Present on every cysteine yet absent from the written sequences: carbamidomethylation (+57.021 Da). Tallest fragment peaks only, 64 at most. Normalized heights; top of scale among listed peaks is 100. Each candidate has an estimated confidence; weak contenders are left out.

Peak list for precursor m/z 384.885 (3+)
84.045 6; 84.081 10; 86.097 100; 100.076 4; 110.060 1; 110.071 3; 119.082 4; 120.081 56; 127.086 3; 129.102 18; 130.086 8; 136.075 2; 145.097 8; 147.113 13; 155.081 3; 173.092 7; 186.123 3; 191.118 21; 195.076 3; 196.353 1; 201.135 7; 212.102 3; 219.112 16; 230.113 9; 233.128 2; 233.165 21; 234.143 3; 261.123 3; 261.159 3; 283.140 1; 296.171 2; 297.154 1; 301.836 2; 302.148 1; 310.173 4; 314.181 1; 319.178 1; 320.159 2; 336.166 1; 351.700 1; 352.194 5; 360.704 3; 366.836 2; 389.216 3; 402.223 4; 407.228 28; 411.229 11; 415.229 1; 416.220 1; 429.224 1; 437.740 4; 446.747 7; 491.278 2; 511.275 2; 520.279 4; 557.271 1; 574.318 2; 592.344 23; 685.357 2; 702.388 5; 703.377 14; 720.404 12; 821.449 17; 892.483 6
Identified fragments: 86.10 (L/I immonium) | 120.08 (F immonium) | 407.23 (y3) | 592.34 (y5) | 191.12 (int FA-28) | 233.17 (a2) | 129.10 (y1-18) | 821.45 (y7) | 219.11 (int FA) | 703.38 (y6-17) | 147.11 (y1) | 720.40 (y6) | 411.23 (y7^2) | 84.08 (K-17 immonium) | 230.11 (int TQ) | 145.10 (int AT-28) | 130.09 (y1-17) | 446.75 (y8^2) | 173.09 (int AT) | 84.05 (Q-17 immonium) | 892.48 (y8) | 352.19 (y6-17^2) | 310.17 (y2) | 520.28 (y9^2) | 437.74 (y8-18^2) | 402.22 (y7-18^2) | 212.10 (int TQ-18) | 389.22 (y3-18) | 261.12 (int PY) | 186.12 (int GK) | 261.16 (b2) | 155.08 (int AT-18) | 360.70 (y6^2) | 320.16 (int FAT) | 136.08 (Y immonium) | 511.28 (y9-18^2) | 233.13 (int PY-28) | 314.18 (int QGK) | 415.23 (b4-18) | 302.15 (int FAT-18)
Candidate sequences: {"IFATQGKPYK": "high"}
Molecular formula: C55H85N13O14; Calculated monoisotopic mass: 1151.6339 Da; Matched intensity: 89%; Bond coverage: 8 of 9; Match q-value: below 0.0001; From protein: COP9 signalosome complex subunit 3 (SMACR_08382, A0A8S8ZQQ6); Protein positions: 287-296; Taxon: Sordaria macrospora; Measured neutral mass: 1151.633 Da

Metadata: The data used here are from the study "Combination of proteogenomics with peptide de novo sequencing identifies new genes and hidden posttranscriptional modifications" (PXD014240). Organism(s): Sordaria macrospora. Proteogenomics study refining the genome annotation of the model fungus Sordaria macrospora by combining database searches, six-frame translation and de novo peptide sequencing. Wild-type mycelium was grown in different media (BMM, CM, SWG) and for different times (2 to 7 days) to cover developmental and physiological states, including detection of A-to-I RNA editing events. The sample: strain: R19027 (wild type); genotype: wild type; genome: PRJNA391581; material: mycelium; time: 7 days; medium: BMM liquid medium; method: trypsin digestion, pH 8. Enzymatic digestion was performed using trypsin.